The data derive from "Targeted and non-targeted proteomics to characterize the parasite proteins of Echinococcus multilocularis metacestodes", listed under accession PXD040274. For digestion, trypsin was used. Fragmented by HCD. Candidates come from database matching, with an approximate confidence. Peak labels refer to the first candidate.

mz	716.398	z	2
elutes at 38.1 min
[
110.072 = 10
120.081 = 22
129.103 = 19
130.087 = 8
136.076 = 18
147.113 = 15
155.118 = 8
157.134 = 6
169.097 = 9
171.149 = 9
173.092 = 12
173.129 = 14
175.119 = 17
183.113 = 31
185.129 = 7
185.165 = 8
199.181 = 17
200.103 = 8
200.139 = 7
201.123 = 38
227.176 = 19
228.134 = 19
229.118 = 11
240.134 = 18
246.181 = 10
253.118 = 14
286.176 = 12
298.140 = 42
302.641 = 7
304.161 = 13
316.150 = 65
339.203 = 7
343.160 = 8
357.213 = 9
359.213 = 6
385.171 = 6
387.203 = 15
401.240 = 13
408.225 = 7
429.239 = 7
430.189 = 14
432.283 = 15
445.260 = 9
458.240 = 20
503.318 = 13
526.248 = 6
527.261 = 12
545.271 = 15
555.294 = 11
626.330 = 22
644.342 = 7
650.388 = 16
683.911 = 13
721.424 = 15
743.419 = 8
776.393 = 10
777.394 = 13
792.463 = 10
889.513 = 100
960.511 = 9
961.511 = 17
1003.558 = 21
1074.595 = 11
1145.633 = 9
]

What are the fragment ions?
147.113  y1
246.181  y2
432.283  y4
503.318  y5
650.388  y6
721.424  y7
792.463  y8
889.513  y9
445.260  y9²⁺
1003.558  y10
201.123  b2
316.150  b3
429.239  b4
129.103  y1-H2O
130.087  y1-NH3
183.113  b2-H2O
298.140  b3-H2O
526.248  b5-NH3
173.129  a2
401.240  a4
169.097  internal-PA
200.139  internal-LN-CO
228.134  internal-LN
229.118  internal-DL
240.134  internal-PAA
286.176  internal-SVV
343.160  internal-DLN
357.213  internal-ASVV
387.203  internal-PAAF
458.240  internal-PAAFA
545.271  internal-PAAFAS
120.081  immonium F

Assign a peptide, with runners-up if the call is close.
LSDLNPAAFASVVK (confident)

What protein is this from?
CLIP associating protein 1 (EmuJ_000910700, A0A068YGV2), residues 708 to 721.